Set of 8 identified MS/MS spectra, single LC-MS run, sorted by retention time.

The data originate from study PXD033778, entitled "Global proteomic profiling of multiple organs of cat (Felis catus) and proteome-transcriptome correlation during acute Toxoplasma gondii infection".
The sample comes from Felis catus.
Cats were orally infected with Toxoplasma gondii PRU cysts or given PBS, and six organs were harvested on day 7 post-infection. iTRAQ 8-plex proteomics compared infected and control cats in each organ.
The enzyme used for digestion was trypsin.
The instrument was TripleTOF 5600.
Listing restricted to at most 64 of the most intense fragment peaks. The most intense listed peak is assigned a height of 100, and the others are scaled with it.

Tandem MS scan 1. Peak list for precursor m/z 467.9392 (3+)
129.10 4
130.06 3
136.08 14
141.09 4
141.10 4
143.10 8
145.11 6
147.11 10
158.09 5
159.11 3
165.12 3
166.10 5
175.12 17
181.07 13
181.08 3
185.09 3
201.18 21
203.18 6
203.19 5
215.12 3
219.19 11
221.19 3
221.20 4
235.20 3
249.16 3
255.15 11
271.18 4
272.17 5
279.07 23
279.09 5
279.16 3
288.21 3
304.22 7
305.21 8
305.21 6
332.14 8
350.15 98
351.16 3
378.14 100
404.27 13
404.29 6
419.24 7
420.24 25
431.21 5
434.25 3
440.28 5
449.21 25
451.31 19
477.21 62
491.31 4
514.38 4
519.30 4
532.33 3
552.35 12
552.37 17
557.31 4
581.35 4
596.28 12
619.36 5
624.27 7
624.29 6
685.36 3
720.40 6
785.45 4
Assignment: [iTRAQ8plex]-YLTTSLFPR
Confidence: 90%
Monoisotopic mass: 1400.7971 Da
Mass error: -0.9 ppm
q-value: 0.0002
Protein match: Vacuolar fusion protein CCZ1 homolog (CCZ1, A0ABI7WMH6)
Protein positions: 247-255
Protein's organism: Felis catus
Residues whose order the peaks leave open: Y1-L2
Ions assigned:
129.10 4 none
130.06 3 none
136.08 14 immonium Y
141.09 4 none
141.10 4 none
143.10 8 none
145.11 6 none
147.11 10 none
158.09 5 y1-NH3
159.11 3 none
165.12 3 none
166.10 5 none
175.12 17 y1
181.07 13 none
181.08 3 none
185.09 3 none
201.18 21 none
203.18 6 none
203.19 5 none
215.12 3 none
219.19 11 none
221.19 3 none
221.20 4 none
235.20 3 none
249.16 3 none
255.15 11 y2-NH3
271.18 4 none
272.17 5 y2
279.07 23 none
279.09 5 none
279.16 3 none
288.21 3 none
304.22 7 none
305.21 8 none
305.21 6 tag ion
332.14 8 none
350.15 98 none
351.16 3 none
378.14 100 none
404.27 13 none
404.29 6 none
419.24 7 y3
420.24 25 none
431.21 5 none
434.25 3 none
440.28 5 a1
449.21 25 none
451.31 19 none
477.21 62 none
491.31 4 none
514.38 4 none
519.30 4 none
532.33 3 y4
552.35 12 none
552.37 17 none
557.31 4 none
581.35 4 b2
596.28 12 none
619.36 5 y5
624.27 7 none
624.29 6 none
685.36 3 none
720.40 6 y6
785.45 4 none

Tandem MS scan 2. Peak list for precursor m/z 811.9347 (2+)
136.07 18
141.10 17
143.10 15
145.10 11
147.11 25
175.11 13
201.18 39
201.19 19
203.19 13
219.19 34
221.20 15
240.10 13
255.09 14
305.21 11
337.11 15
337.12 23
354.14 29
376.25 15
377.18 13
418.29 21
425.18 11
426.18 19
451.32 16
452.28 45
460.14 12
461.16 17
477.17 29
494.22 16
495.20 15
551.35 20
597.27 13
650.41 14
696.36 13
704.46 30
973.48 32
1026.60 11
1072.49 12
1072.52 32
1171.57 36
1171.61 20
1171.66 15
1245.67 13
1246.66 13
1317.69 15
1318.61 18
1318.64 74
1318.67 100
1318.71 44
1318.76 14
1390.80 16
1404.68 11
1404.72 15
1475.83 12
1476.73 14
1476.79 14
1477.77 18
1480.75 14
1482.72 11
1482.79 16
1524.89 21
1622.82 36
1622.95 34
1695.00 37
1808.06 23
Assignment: [iTRAQ8plex]-FVVYNVYMAGR
Confidence: 90%
Monoisotopic mass: 1621.8593 Da
Mass error: -2.8 ppm
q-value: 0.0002
Protein match: Sorting nexin 27 (SNX27, A0ABI7Z9V8)
Protein positions: 239-249
Protein's organism: Felis catus
Residues whose order the peaks leave open: Y4-N5, Y7-R11
Ions assigned:
136.07 18 immonium Y
141.10 17 none
143.10 15 none
145.10 11 none
147.11 25 none
175.11 13 none
201.18 39 none
201.19 19 none
203.19 13 none
219.19 34 none
221.20 15 none
240.10 13 none
255.09 14 none
305.21 11 none
337.11 15 none
337.12 23 none
354.14 29 none
376.25 15 none
377.18 13 none
418.29 21 none
425.18 11 none
426.18 19 none
451.32 16 none
452.28 45 b1
460.14 12 none
461.16 17 none
477.17 29 none
494.22 16 none
495.20 15 none
551.35 20 b2
597.27 13 y5
650.41 14 b3
696.36 13 y6
704.46 30 none
973.48 32 none
1026.60 11 b6
1072.49 12 none
1072.52 32 y9
1171.57 36 none
1171.61 20 y10
1171.66 15 b7-H2O
1245.67 13 none
1246.66 13 none
1317.69 15 none
1318.61 18 none
1318.64 74 none
1318.67 100 none
1318.71 44 none
1318.76 14 none
1390.80 16 none
1404.68 11 none
1404.72 15 none
1475.83 12 none
1476.73 14 none
1476.79 14 none
1477.77 18 none
1480.75 14 none
1482.72 11 none
1482.79 16 none
1524.89 21 none
1622.82 36 none
1622.95 34 none
1695.00 37 none
1808.06 23 none

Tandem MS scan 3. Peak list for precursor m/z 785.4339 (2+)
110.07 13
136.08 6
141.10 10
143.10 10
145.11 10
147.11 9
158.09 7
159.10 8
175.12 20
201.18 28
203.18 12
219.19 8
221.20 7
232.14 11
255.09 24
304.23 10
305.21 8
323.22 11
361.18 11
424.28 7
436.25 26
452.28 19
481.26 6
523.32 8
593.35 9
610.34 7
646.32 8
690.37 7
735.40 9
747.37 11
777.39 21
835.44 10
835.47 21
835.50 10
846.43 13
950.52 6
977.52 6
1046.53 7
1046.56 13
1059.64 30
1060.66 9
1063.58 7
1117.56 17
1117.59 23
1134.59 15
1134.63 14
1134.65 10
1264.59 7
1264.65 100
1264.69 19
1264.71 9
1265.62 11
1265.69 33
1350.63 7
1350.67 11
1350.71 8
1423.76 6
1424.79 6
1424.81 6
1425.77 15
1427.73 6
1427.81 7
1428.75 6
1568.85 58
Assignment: [iTRAQ8plex]-MALDIEIAAYR
Confidence: 99%
Monoisotopic mass: 1568.8539 Da
Mass error: -0.4 ppm
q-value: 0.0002
Residues whose order the peaks leave open: L3-D4, I5-E6, I7-Y10
Ions assigned:
110.07 13 none
136.08 6 immonium Y
141.10 10 none
143.10 10 none
145.11 10 none
147.11 9 none
158.09 7 y1-NH3
159.10 8 none
175.12 20 y1
201.18 28 none
203.18 12 none
219.19 8 none
221.20 7 none
232.14 11 none
255.09 24 none
304.23 10 none
305.21 8 none
323.22 11 none
361.18 11 none
424.28 7 none
436.25 26 b1
452.28 19 none
481.26 6 none
523.32 8 none
593.35 9 y5
610.34 7 none
646.32 8 none
690.37 7 none
735.40 9 b4
747.37 11 none
777.39 21 none
835.44 10 none
835.47 21 y7
835.50 10 none
846.43 13 none
950.52 6 none
977.52 6 b6
1046.53 7 none
1046.56 13 y9-NH3
1059.64 30 none
1060.66 9 none
1063.58 7 y9
1117.56 17 none
1117.59 23 y10-NH3
1134.59 15 none
1134.63 14 y10
1134.65 10 none
1264.59 7 none
1264.65 100 none
1264.69 19 none
1264.71 9 none
1265.62 11 none
1265.69 33 none
1350.63 7 none
1350.67 11 none
1350.71 8 none
1423.76 6 none
1424.79 6 none
1424.81 6 none
1425.77 15 none
1427.73 6 none
1427.81 7 none
1428.75 6 none
1568.85 58 none

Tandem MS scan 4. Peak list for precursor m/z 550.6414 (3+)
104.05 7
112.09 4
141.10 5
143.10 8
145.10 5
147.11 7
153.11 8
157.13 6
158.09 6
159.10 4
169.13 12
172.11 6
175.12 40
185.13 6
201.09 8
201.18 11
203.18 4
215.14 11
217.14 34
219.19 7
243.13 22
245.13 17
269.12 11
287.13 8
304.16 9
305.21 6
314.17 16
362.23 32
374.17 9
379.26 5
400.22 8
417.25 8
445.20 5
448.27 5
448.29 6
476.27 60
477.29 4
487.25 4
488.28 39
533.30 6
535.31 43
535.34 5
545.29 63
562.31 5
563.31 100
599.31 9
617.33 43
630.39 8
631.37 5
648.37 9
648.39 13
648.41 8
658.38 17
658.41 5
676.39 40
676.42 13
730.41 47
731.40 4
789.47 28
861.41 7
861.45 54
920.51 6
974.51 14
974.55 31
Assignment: [iTRAQ8plex]-GNSIIMLEALER
Confidence: 99%
Monoisotopic mass: 1648.9125 Da
Mass error: -6.1 ppm
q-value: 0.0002
Residues whose order the peaks leave open: none
Ions assigned:
104.05 7 immonium M
112.09 4 immonium R-NH3
141.10 5 none
143.10 8 none
145.10 5 none
147.11 7 none
153.11 8 none
157.13 6 int AL-CO
158.09 6 y1-NH3
159.10 4 none
169.13 12 none
172.11 6 none
175.12 40 y1
185.13 6 int AL
201.09 8 int EA
201.18 11 none
203.18 4 none
215.14 11 int LE-CO
217.14 34 int IM-CO
219.19 7 none
243.13 22 int LE
245.13 17 int IM
269.12 11 none
287.13 8 y2-NH3
304.16 9 y2
305.21 6 none
314.17 16 int LEA
362.23 32 b1
374.17 9 int MLE
379.26 5 none
400.22 8 y3-NH3
417.25 8 y3
445.20 5 none
448.27 5 none
448.29 6 a2
476.27 60 b2
477.29 4 none
487.25 4 none
488.28 39 y4
533.30 6 none
535.31 43 a3
535.34 5 none
545.29 63 b3-H2O
562.31 5 none
563.31 100 b3
599.31 9 y5-H2O
617.33 43 y5
630.39 8 none
631.37 5 none
648.37 9 none
648.39 13 a4
648.41 8 none
658.38 17 b4-H2O
658.41 5 none
676.39 40 b4
676.42 13 none
730.41 47 y6
731.40 4 none
789.47 28 b5
861.41 7 none
861.45 54 y7
920.51 6 b6
974.51 14 none
974.55 31 y8

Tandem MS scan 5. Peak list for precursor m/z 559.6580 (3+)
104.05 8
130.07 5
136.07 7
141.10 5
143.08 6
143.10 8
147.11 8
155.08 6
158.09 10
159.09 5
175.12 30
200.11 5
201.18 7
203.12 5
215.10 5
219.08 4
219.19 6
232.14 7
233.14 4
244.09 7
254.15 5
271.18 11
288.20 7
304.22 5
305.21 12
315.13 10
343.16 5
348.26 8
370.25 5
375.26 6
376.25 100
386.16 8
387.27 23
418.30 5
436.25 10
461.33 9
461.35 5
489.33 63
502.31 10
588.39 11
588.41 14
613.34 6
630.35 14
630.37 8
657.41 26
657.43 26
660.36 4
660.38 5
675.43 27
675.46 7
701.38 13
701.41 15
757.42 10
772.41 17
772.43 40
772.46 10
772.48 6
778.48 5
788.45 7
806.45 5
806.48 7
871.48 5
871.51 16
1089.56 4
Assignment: [iTRAQ8plex]-AIVSMVAAQDVLR
Confidence: 99%
Monoisotopic mass: 1675.9598 Da
Mass error: -4.5 ppm
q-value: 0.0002
Protein match: Transmembrane protein 132B (TMEM132B, A0ABI8A5I4)
Protein positions: 766-778
Protein's organism: Felis catus
Residues whose order the peaks leave open: none
Ions assigned:
104.05 8 immonium M
130.07 5 none
136.07 7 none
141.10 5 none
143.08 6 int AA
143.10 8 none
147.11 8 none
155.08 6 none
158.09 10 y1-NH3
159.09 5 none
175.12 30 y1
200.11 5 none
201.18 7 none
203.12 5 none
215.10 5 none
219.08 4 int SM
219.19 6 none
232.14 7 none
233.14 4 none
244.09 7 int QD
254.15 5 none
271.18 11 y2-NH3
288.20 7 y2
304.22 5 none
305.21 12 tag ion
315.13 10 int AQD
343.16 5 int QDV
348.26 8 a1
370.25 5 y3-NH3
375.26 6 none
376.25 100 b1
386.16 8 none
387.27 23 y3
418.30 5 none
436.25 10 y8^2+
461.33 9 a2
461.35 5 none
489.33 63 b2
502.31 10 y4
588.39 11 none
588.41 14 b3
613.34 6 y5-NH3
630.35 14 y5
630.37 8 none
657.41 26 none
657.43 26 b4-H2O
660.36 4 none
660.38 5 none
675.43 27 b4
675.46 7 none
701.38 13 y6
701.41 15 none
757.42 10 none
772.41 17 none
772.43 40 y7
772.46 10 none
772.48 6 none
778.48 5 a5
788.45 7 b5-H2O
806.45 5 none
806.48 7 b5
871.48 5 none
871.51 16 y8
1089.56 4 y10

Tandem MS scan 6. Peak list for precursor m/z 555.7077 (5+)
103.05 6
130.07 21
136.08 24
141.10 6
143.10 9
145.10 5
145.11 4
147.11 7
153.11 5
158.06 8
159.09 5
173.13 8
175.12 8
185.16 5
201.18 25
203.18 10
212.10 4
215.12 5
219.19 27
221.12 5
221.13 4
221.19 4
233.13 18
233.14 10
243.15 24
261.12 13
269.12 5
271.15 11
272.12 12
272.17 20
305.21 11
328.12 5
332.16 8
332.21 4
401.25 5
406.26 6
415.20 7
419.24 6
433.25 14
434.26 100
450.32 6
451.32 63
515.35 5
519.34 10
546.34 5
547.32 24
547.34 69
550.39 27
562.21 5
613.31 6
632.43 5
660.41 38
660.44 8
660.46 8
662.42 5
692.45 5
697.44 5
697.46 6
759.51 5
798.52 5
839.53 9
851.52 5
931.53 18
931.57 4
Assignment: [iTRAQ8plex]-EILVGDVGQTVDDPYATFVK[iTRAQ8plex]
Confidence: 90%
Monoisotopic mass: 2773.4999 Da
Mass error: +0.8 ppm
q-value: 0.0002
Protein match: ADF-H domain-containing protein (MANF, A0ABI7ZQ15)
Protein positions: 98-117
Protein's organism: Felis catus
Residues whose order the peaks leave open: G5-D6, V7-T17
Ions assigned:
103.05 6 none
130.07 21 none
136.08 24 immonium Y
141.10 6 none
143.10 9 none
145.10 5 none
145.11 4 none
147.11 7 none
153.11 5 none
158.06 8 none
159.09 5 none
173.13 8 none
175.12 8 none
185.16 5 none
201.18 25 none
203.18 10 none
212.10 4 none
215.12 5 none
219.19 27 none
221.12 5 none
221.13 4 none
221.19 4 none
233.13 18 none
233.14 10 none
243.15 24 none
261.12 13 int PY
269.12 5 none
271.15 11 none
272.12 12 none
272.17 20 none
305.21 11 tag ion
328.12 5 none
332.16 8 int PYA
332.21 4 none
401.25 5 none
406.26 6 a1
415.20 7 none
419.24 6 none
433.25 14 none
434.26 100 b1
450.32 6 none
451.32 63 y1
515.35 5 none
519.34 10 a2
546.34 5 none
547.32 24 none
547.34 69 b2
550.39 27 y2
562.21 5 none
613.31 6 none
632.43 5 a3
660.41 38 b3
660.44 8 none
660.46 8 none
662.42 5 none
692.45 5 none
697.44 5 none
697.46 6 y3
759.51 5 b4
798.52 5 none
839.53 9 none
851.52 5 y5-H2O
931.53 18 b6
931.57 4 none

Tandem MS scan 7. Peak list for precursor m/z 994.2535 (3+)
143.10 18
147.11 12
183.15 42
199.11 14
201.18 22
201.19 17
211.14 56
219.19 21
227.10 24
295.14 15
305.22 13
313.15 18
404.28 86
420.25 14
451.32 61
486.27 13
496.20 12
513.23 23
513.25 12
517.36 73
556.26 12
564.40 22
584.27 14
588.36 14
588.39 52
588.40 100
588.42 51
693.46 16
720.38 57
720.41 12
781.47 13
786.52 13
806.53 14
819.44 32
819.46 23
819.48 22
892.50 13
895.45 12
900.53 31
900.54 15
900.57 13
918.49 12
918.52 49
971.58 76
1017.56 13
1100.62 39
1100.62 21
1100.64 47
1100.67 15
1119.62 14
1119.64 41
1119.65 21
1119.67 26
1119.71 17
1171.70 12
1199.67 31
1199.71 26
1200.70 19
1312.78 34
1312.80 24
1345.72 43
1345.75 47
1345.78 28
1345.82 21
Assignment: [iTRAQ8plex]-VIAPTNAEVLPILPEPESLELK[iTRAQ8plex]
Confidence: 99%
Monoisotopic mass: 2979.7357 Da
Mass error: +1.0 ppm
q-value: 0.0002
Protein match: MAP kinase-activating death domain protein (MADD, A0ABI7YS92)
Protein positions: 404-425
Protein's organism: Felis catus
Residues whose order the peaks leave open: P4-T5, P11-L13, P14-E15, P16-S18, L19-E20
Ions assigned:
143.10 18 none
147.11 12 none
183.15 42 none
199.11 14 none
201.18 22 none
201.19 17 none
211.14 56 none
219.19 21 none
227.10 24 none
295.14 15 int PTN-H2O
305.22 13 none
313.15 18 int PTN
404.28 86 b1
420.25 14 none
451.32 61 y1
486.27 13 none
496.20 12 none
513.23 23 int PTNAE
513.25 12 none
517.36 73 b2
556.26 12 int PESLE
564.40 22 y2
584.27 14 none
588.36 14 none
588.39 52 none
588.40 100 b3
588.42 51 none
693.46 16 none
720.38 57 none
720.41 12 none
781.47 13 none
786.52 13 b5
806.53 14 y4
819.44 32 none
819.46 23 none
819.48 22 none
892.50 13 none
895.45 12 none
900.53 31 none
900.54 15 b6
900.57 13 none
918.49 12 none
918.52 49 none
971.58 76 b7
1017.56 13 none
1100.62 39 none
1100.62 21 b8
1100.64 47 none
1100.67 15 none
1119.62 14 none
1119.64 41 none
1119.65 21 y7
1119.67 26 none
1119.71 17 none
1171.70 12 a9
1199.67 31 none
1199.71 26 b9
1200.70 19 none
1312.78 34 b10
1312.80 24 none
1345.72 43 none
1345.75 47 y9
1345.78 28 none
1345.82 21 none

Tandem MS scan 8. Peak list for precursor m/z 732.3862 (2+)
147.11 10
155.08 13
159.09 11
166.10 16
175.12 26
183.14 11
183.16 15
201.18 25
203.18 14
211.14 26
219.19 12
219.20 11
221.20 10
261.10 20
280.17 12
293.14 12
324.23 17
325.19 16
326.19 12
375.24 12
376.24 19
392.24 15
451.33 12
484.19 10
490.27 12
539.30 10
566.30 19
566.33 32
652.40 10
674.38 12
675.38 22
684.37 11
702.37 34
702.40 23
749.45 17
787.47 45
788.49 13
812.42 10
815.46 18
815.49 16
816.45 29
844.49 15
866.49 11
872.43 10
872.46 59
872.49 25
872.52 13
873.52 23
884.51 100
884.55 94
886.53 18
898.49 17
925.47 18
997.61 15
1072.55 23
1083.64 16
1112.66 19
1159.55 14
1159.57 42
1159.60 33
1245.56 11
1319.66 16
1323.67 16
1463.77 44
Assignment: [iTRAQ8plex]-SFLMDFMLR
Confidence: 90%
Monoisotopic mass: 1462.7619 Da
Mass error: -2.8 ppm
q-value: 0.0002
Protein match: GB1/RHD3-type G domain-containing protein (ATL1, A0ABI7WNV1)
Protein positions: 81-89
Protein's organism: Felis catus
Residues whose order the peaks leave open: M4-D5, F6-L8
Ions assigned:
147.11 10 none
155.08 13 none
159.09 11 none
166.10 16 none
175.12 26 y1
183.14 11 none
183.16 15 none
201.18 25 none
203.18 14 none
211.14 26 none
219.19 12 none
219.20 11 none
221.20 10 none
261.10 20 none
280.17 12 none
293.14 12 none
324.23 17 none
325.19 16 none
326.19 12 none
375.24 12 none
376.24 19 none
392.24 15 b1
451.33 12 none
484.19 10 none
490.27 12 none
539.30 10 b2
566.30 19 y4
566.33 32 none
652.40 10 b3
674.38 12 none
675.38 22 none
684.37 11 none
702.37 34 none
702.40 23 none
749.45 17 none
787.47 45 none
788.49 13 none
812.42 10 none
815.46 18 none
815.49 16 none
816.45 29 none
844.49 15 none
866.49 11 none
872.43 10 none
872.46 59 none
872.49 25 none
872.52 13 none
873.52 23 none
884.51 100 none
884.55 94 none
886.53 18 none
898.49 17 none
925.47 18 y7
997.61 15 none
1072.55 23 y8
1083.64 16 none
1112.66 19 none
1159.55 14 none
1159.57 42 none
1159.60 33 none
1245.56 11 none
1319.66 16 none
1323.67 16 none
1463.77 44 prec